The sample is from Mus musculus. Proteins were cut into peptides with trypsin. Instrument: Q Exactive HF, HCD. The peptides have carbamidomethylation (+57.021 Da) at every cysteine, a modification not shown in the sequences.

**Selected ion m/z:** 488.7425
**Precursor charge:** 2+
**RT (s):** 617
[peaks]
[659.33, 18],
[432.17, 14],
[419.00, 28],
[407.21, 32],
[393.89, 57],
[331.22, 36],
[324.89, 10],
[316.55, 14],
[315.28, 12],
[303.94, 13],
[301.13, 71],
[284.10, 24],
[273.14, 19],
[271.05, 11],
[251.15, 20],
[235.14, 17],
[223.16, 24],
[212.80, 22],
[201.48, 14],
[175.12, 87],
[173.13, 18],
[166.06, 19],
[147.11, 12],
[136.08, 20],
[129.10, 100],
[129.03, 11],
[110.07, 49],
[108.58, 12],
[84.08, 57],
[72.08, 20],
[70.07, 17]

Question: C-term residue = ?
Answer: Arginine [R].

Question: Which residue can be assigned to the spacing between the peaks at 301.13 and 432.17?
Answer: The gap amounts to 131.04; the matching residue is methionine (M) at residue mass 131.04.

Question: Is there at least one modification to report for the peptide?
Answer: Modifications to report: none.

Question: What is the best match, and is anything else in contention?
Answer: YHMVDRR
Conf.: 95%

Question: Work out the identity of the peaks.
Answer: 72.08: V immonium, 110.07: H immonium, 136.08: Y immonium, 175.12: y1, 273.14: a2, 301.13: b2, 331.22: y2, 407.21: y6++, 432.17: b3, 659.33: y5-NH3